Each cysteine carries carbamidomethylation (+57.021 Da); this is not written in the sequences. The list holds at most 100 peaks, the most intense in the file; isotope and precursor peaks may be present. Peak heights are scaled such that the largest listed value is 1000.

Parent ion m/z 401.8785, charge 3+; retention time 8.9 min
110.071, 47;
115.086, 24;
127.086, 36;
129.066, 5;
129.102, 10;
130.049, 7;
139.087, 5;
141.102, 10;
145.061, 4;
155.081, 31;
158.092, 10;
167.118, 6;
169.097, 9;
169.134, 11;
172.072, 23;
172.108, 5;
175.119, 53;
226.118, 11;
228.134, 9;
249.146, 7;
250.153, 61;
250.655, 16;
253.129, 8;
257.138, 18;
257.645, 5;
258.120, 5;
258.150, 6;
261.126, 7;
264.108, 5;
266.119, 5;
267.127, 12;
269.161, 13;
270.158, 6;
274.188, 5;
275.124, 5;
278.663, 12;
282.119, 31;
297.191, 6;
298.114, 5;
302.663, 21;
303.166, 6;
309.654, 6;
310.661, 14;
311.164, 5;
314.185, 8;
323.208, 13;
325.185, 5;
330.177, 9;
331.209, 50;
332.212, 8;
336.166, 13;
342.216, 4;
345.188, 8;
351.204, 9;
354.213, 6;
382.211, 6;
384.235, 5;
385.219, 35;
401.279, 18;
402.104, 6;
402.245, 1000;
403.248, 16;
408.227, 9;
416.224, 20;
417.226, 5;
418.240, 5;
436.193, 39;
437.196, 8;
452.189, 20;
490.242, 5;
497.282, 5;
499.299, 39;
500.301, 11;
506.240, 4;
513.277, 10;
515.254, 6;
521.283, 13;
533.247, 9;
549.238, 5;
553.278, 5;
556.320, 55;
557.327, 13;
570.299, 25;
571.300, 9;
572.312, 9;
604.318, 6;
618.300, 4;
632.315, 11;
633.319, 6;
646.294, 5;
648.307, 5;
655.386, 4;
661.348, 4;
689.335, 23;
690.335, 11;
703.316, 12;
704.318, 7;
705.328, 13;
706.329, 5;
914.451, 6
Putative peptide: SGHP[Oxidation]GPVGPAGVR, moderate or SGHPGP[Oxidation]VGPAGVR, very weak
The fragments leave the site open.
From protein: Collagen alpha-2(I) chain (Col1a2, P02466) | Location: 1074-1086 | Observed mass: 1202.614 Da
Annotated peaks (best match):
110.071: H immonium
127.086: int. GP-CO
129.066: int. AG
141.102: int. PA-CO
145.061: b2
155.081: int. GP
158.092: y1-NH3
169.097: int. PA
175.119: y1
226.118: int. GPA
228.134: int. AGV
250.153: y5++
250.655: y5++ isotope
264.108: b3-H2O
266.119: b6-H2O++
274.188: y2
275.124: b6++
278.663: y6++
282.119: b3
314.185: y3-NH3
325.185: int. VGPA
331.209: y3
332.212: y3 isotope
351.204: int. PVGP
384.235: y4-H2O
385.219: y4-NH3
452.189: b5
499.299: y5
500.301: y5 isotope
515.254: b12++
549.238: b6
556.320: y6
557.327: y6 isotope
648.307: b7
655.386: y7
705.328: b8
706.329: b8 isotope

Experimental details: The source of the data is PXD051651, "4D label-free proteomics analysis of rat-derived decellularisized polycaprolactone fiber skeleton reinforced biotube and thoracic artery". The sample analysed here came from Rattus norvegicus. Sample details: material: decellularized polycaprolactone fiber reinforced biotube. The digestion used trypsin. Instrument = Orbitrap Fusion; fragmentation = HCD.